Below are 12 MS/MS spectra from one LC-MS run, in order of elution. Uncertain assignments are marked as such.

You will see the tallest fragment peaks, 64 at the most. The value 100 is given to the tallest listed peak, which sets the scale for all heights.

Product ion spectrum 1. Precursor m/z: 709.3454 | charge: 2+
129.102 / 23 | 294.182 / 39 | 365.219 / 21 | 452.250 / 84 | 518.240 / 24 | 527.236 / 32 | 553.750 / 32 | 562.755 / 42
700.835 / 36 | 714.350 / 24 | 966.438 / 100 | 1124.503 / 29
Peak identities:
ion	m/z
y1-H2O	129.10
y2	294.18
y3	365.22
y4	452.25
b9-H2O²⁺	518.24
b9²⁺	527.24
b10-H2O²⁺	553.75
b10²⁺	562.76
parent-NH3²⁺	700.84
b6	714.35
b8	966.44
b10	1124.50
Best match: RSENINHN(deam)SAFK
Confidence: 85%

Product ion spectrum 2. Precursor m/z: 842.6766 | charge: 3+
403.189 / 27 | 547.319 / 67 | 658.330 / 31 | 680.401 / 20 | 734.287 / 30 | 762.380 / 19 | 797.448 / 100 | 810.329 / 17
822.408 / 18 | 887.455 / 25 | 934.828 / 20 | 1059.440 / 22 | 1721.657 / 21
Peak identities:
ion	m/z
y6²⁺	403.19
b5	658.33
y12²⁺	734.29
b9	1059.44
b15	1721.66
Best match: RLLC(cam)N(deam)GDNDC(cam)GDQSDEANC(cam)RR
Confidence: 60%

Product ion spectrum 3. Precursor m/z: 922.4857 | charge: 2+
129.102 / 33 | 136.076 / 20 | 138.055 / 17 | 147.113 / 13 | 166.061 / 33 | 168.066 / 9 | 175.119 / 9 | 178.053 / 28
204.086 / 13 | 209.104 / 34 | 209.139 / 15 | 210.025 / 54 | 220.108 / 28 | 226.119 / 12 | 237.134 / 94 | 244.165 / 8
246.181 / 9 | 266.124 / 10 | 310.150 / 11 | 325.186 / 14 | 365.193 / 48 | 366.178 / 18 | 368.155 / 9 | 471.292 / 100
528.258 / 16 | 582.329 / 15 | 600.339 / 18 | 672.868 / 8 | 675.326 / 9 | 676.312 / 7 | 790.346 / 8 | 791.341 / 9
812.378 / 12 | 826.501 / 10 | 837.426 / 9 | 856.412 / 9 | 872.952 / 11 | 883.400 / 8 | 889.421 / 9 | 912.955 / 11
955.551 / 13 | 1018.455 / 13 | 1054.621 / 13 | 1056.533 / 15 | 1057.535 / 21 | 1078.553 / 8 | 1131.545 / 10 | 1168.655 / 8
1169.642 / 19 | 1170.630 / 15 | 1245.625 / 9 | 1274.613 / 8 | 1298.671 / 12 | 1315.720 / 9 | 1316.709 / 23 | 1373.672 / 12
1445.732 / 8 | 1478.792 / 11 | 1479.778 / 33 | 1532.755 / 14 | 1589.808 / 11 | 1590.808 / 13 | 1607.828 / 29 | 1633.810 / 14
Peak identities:
ion	m/z
y1-H2O	129.10
immonium Y	136.08
y1	147.11
a2	209.14
int. PGA	226.12
b2	237.13
y2	246.18
int. HQ	266.12
int. PGAV	325.19
b3	365.19
y5	471.29
b4	528.26
y6	600.34
b5	675.33
b6	790.35
y8	826.50
y15²⁺	872.95
b7	889.42
y9	955.55
b8	1018.46
y10	1054.62
b9	1131.55
y11	1169.64
y12	1316.71
b11	1373.67
y13	1479.78
y14-H2O	1589.81
y14-NH3	1590.81
y14	1607.83
Best match: VHQYFN(deam)VELIQ(deam)PGAVK
Confidence: 98%

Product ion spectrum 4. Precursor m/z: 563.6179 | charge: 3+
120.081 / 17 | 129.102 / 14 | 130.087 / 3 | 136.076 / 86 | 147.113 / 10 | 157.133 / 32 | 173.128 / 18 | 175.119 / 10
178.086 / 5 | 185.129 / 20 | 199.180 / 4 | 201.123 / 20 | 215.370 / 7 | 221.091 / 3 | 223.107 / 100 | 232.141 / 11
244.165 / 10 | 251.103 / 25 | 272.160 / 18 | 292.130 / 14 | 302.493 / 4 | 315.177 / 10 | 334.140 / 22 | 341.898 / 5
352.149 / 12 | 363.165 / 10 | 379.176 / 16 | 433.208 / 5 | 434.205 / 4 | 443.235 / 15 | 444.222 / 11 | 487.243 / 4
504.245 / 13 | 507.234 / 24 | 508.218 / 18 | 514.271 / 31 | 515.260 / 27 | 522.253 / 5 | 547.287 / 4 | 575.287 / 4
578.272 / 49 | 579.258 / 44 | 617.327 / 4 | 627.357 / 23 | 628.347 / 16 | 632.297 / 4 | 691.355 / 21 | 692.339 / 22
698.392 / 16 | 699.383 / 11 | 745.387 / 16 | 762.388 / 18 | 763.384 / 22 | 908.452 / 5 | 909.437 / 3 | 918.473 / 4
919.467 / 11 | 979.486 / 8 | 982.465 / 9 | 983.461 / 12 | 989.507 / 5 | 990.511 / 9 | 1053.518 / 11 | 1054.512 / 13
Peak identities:
ion	m/z
immonium Y	136.08
int. AI-CO	157.13
int. TV-CO	173.13
y1	175.12
int. AI	185.13
int. TV	201.12
int. GY	221.09
a2	223.11
y2	232.14
b2	251.10
int. TVA	272.16
int. AGY	292.13
y3-CH4SO	315.18
b3-H2O	334.14
b3	352.15
int. AGYA	363.17
y3	379.18
b4-H2O	433.21
y4-CH4SO	443.24
b5-H2O	504.25
y4	507.23
y5-CH4SO	514.27
b5	522.25
y11-NH3²⁺	575.29
y5	578.27
b6-H2O	617.33
y6-CH4SO	627.36
y6	691.36
y7-CH4SO	698.39
b8-H2O	745.39
y7	762.39
b9-H2O	908.45
y9-CH4SO	918.47
b10-H2O	979.49
y9	982.47
y9 iso1	983.46
y10	1053.52
y10 iso1	1054.51
Best match: SYTVAIAGYALAQM(ox)GR picked at isotope +1
Confidence: 50%
Could also be: SYTVAIAGYALAQ(deam)M(ox)GR (prob. 40%)
Deamidation and a 13C precursor both add about 1 Da.

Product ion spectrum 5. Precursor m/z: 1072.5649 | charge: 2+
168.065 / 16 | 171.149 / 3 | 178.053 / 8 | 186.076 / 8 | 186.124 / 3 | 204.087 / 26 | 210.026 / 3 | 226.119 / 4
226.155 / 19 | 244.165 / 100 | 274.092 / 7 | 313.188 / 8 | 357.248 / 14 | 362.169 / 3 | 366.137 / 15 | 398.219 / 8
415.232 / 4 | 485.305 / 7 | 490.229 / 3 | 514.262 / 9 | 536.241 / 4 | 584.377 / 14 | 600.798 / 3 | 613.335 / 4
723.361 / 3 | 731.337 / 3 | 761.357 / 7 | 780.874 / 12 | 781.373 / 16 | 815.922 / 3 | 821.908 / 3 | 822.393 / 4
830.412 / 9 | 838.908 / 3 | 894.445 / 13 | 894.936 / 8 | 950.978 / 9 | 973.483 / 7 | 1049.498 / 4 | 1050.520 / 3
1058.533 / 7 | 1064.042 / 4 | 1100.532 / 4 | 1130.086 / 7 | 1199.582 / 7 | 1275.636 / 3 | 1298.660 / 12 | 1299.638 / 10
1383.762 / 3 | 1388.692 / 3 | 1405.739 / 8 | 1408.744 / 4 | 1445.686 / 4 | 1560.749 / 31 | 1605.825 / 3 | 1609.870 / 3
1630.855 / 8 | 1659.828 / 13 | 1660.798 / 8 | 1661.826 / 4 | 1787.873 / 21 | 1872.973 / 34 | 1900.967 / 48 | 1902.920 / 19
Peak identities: nothing assigned
Best match: no reliable match

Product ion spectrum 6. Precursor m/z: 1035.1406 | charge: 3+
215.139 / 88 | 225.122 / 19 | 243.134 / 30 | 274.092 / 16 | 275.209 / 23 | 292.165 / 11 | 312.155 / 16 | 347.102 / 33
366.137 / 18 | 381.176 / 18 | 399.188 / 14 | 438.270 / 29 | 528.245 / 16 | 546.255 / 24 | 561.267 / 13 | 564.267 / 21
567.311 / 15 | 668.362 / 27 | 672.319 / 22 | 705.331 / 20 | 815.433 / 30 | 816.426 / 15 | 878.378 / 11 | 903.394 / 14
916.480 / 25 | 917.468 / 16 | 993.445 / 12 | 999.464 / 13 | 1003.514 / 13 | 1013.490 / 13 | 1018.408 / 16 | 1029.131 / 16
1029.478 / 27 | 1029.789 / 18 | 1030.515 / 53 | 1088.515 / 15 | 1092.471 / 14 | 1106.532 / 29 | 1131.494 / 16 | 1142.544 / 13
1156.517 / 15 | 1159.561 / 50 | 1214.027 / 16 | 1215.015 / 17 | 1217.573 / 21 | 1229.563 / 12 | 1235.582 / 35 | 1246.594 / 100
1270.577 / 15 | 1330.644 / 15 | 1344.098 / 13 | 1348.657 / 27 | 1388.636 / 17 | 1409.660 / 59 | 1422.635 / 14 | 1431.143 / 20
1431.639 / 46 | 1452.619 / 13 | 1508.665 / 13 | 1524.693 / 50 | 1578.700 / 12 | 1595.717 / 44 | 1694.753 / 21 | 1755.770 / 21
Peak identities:
ion	m/z
a2	215.14
b2-H2O	225.12
b2	243.13
y2	275.21
int. YK	292.17
b3-H2O	312.16
int. C(cam)AD	347.10
b4-H2O	399.19
y3	438.27
b5-H2O	546.26
b5	564.27
y4	567.31
y5	668.36
y11²⁺	705.33
y6	815.43
y14²⁺	878.38
y7	916.48
y8-NH3	1013.49
parent-H2O³⁺	1029.13
parent-NH3³⁺	1029.48
y8	1030.52
b10-H2O	1088.52
y18²⁺	1092.47
b10	1106.53
y9-NH3	1142.54
y19²⁺	1156.52
y9	1159.56
y20²⁺	1214.03
b11-H2O	1217.57
y10-NH3	1229.56
b11	1235.58
y10	1246.59
y21²⁺	1270.58
b12-H2O	1330.64
y22²⁺	1344.10
b12	1348.66
y11	1409.66
y24-NH3²⁺	1422.64
y24²⁺	1431.14
y24²⁺ iso1	1431.64
b13	1508.67
y12	1524.69
y13-NH3	1578.70
y13	1595.72
b15	1694.75
y14	1755.77
Best match: ELSSFIDKGQ(deam)ELC(cam)ADYSENTFTEYKK
Confidence: 95%

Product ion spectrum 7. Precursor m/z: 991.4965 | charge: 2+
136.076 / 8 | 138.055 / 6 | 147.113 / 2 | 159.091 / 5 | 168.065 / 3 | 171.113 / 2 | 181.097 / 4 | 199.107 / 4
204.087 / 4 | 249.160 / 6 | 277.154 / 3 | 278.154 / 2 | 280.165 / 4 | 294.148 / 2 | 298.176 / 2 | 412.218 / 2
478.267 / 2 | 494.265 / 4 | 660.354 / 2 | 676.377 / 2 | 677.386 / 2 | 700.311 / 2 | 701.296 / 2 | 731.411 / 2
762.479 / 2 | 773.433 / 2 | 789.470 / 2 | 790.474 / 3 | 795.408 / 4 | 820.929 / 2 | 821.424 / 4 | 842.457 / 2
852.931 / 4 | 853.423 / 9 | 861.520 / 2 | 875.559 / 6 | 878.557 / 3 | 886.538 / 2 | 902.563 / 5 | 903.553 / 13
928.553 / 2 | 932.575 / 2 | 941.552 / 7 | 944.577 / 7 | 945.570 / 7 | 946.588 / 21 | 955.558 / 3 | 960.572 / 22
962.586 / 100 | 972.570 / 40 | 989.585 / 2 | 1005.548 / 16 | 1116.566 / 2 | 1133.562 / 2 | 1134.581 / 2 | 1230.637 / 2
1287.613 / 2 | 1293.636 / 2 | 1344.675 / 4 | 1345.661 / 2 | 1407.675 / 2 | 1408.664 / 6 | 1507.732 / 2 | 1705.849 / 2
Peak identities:
ion	m/z
immonium Y	136.08
y1	147.11
a2	249.16
b2	277.15
y2	294.15
y4	494.27
y7-CH4SO	731.41
y7	795.41
y15-CH4SO²⁺	821.42
y15²⁺	853.42
y9-CH4SO	941.55
y9	1005.55
y11	1293.64
y12	1408.66
y13	1507.73
Best match: IYPTVN(deam)C(cam)QPLGMISLM(ox)K
Confidence: 55%
Could also be: IYPTVNC(cam)Q(deam)PLGMISLM(ox)K (prob. 25%); IYPTVNC(cam)Q(deam)PLGM(ox)ISLMK (prob. 15%)
Same sequence; the site is what is uncertain.

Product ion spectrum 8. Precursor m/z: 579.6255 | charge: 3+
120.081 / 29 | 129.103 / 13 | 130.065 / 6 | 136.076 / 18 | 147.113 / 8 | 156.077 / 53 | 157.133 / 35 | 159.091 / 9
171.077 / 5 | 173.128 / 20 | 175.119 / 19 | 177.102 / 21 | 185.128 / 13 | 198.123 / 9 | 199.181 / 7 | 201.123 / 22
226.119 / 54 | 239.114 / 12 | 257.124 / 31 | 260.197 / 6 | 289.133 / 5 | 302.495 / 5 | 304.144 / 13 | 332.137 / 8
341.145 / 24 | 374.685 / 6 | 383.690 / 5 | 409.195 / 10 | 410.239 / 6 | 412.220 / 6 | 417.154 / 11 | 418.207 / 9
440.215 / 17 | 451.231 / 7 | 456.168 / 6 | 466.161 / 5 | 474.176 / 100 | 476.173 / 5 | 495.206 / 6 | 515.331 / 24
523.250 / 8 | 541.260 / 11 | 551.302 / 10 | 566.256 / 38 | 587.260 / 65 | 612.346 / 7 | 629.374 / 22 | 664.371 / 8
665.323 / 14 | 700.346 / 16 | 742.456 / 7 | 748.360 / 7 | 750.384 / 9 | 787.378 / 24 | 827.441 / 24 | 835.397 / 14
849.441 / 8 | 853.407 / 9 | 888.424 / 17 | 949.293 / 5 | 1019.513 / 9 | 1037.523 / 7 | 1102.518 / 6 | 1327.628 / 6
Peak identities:
ion	m/z
y1	156.08
a2	157.13
int. VT-CO	173.13
b2	185.13
int. PQ-CO	198.12
int. VT	201.12
int. PQ	226.12
y2-H2O	239.11
y2	257.12
int. PQN(deam)	341.15
b4	410.24
y3	417.15
int. PQN(deam)V	440.22
int. PQPQ	451.23
y4-H2O	456.17
y4	474.18
int. PQN(deam)VT	541.26
int. PQPQN(deam)	566.26
y5	587.26
int. PQPQN(deam)V	665.32
y6	700.35
b7	750.38
y7	787.38
b8	849.44
y8	888.42
b10-H2O	1019.51
b10	1037.52
y10	1102.52
y12	1327.63
Best match: ALPQPQN(deam)VTSLLGC(cam)TH
Confidence: 85%
Could also be: ALPQPQ(deam)NVTSLLGC(cam)TH (prob. 15%)
Same sequence; the site is what is uncertain.

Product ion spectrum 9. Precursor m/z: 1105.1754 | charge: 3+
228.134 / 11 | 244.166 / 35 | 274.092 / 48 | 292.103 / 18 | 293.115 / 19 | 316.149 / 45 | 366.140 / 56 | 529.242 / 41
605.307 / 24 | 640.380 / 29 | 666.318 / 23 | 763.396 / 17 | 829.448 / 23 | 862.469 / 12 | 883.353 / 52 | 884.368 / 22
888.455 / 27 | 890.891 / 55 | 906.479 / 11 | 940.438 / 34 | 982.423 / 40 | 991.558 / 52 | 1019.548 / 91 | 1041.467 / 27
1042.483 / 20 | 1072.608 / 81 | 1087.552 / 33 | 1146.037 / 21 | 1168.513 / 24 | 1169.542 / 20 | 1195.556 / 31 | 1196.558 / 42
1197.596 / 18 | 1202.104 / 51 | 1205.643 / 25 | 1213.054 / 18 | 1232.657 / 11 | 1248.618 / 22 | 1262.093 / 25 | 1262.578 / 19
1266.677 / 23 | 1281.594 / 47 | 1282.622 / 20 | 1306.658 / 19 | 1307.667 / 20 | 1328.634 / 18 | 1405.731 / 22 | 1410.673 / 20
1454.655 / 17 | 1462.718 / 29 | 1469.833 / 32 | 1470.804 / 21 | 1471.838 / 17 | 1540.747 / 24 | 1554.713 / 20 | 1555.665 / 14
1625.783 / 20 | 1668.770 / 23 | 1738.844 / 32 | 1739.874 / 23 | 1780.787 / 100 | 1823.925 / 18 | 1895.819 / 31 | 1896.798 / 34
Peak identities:
ion	m/z
b3	316.15
y5	529.24
y8	883.35
y16²⁺	890.89
y9	982.42
y19²⁺	1041.47
y21-H2O²⁺	1146.04
y10	1168.51
y11	1281.59
y14	1554.71
y16	1780.79
y17	1895.82
Best match: SLDFNTLVDNISVDPETGDLWVGC(cam)HPN(-nh3)GMK
Confidence: 35%

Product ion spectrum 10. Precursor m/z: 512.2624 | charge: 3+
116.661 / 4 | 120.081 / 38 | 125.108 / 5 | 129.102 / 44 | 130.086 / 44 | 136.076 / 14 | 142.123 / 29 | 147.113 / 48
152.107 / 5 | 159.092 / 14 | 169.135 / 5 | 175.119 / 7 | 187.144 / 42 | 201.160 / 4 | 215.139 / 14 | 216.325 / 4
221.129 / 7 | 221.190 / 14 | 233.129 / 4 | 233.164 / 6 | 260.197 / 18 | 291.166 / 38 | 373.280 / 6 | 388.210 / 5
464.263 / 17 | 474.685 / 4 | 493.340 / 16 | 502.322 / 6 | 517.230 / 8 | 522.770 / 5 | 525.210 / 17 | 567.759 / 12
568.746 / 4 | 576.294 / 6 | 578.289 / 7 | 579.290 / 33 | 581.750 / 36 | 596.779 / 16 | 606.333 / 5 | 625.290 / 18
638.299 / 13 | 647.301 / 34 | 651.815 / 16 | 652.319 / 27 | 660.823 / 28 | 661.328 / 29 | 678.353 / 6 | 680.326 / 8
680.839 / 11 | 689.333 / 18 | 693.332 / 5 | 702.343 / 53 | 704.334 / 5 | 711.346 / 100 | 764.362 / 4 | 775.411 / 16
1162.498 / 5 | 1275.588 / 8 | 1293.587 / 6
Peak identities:
ion	m/z
immonium F	120.08
y1-H2O	129.10
y1-NH3	130.09
immonium Y	136.08
y1	147.11
y3²⁺	187.14
b2	215.14
y2	260.20
y3	373.28
y4	502.32
y8²⁺	522.77
y9-H2O²⁺	578.29
y10-H2O²⁺	651.82
y10²⁺	660.82
y10²⁺ iso1	661.33
y11-H2O²⁺	702.34
y11²⁺	711.35
b9	1162.50
b10	1275.59
Best match: ITFELVYEELLK with a calcium ion in place of two protons (+37.947 Da) (unlocalised)
Confidence: 90%

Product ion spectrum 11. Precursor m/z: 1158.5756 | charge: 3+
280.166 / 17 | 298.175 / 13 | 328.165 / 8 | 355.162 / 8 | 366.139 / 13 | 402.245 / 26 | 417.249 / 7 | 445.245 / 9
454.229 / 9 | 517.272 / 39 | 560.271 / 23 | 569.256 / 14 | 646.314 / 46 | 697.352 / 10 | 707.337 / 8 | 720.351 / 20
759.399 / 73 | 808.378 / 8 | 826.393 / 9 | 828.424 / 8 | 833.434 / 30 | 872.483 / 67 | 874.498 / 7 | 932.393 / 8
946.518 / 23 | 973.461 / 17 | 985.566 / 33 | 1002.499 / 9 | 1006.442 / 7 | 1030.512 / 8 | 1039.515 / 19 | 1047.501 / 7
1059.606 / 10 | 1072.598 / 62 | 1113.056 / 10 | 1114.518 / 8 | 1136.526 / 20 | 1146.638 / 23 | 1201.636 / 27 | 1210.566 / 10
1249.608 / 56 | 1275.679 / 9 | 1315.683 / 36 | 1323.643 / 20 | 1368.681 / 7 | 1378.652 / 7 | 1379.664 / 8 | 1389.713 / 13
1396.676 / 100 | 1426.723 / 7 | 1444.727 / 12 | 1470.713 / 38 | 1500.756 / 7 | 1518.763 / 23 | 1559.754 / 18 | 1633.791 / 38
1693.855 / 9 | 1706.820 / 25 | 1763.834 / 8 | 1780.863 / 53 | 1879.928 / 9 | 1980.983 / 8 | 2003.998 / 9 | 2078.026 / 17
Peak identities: nothing assigned
Best match: no peptide assigned

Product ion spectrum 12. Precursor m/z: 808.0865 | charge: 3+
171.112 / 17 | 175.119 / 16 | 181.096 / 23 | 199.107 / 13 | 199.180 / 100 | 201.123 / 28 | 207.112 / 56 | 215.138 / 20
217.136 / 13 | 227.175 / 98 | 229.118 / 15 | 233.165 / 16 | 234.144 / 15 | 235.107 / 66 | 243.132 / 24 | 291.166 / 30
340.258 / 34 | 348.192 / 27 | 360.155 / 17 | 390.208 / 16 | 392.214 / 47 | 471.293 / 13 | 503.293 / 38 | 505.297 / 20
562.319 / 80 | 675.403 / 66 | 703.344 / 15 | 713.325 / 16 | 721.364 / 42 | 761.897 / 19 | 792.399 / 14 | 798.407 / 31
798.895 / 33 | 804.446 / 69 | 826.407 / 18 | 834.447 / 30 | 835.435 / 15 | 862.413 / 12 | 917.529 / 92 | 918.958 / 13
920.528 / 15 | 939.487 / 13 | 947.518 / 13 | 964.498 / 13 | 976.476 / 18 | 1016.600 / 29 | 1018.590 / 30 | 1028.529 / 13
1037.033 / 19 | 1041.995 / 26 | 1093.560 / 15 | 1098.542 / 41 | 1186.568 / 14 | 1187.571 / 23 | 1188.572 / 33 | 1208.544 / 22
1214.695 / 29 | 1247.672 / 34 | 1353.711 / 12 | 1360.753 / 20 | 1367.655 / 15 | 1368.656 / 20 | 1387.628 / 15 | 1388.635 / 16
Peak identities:
ion	m/z
int. LG	171.11
int. PT-H2O	181.10
int. PT	199.11
a2	199.18
int. TV	201.12
int. IT	215.14
b2	227.18
int. DL	229.12
y2	234.14
int. LE	243.13
y3	291.17
b3	340.26
int. LMD	360.16
y4	392.21
y5	505.30
y6	562.32
y7	675.40
y8	804.45
y16²⁺	862.41
y9	917.53
y17²⁺	918.96
y18²⁺	976.48
y10	1016.60
y19²⁺	1042.00
y20²⁺	1098.54
b10	1208.54
y12	1214.70
b12-H2O	1388.64
Best match: ILLMDLNEEDPTVLELGITGSK with a sodium ion in place of a proton (+21.982 Da); the site is not settled
Confidence: 90%

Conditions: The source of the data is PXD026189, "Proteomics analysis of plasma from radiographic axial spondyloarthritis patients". This one is from Homo sapiens. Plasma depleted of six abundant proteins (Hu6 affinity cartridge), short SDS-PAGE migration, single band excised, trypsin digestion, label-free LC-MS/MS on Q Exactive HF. Sample conditions: material: depleted plasma; treatment: adalimumab; clinical group: axial spondyloarthritis, non-responder. The digest was prepared with trypsin. Spectra from Q Exactive HF.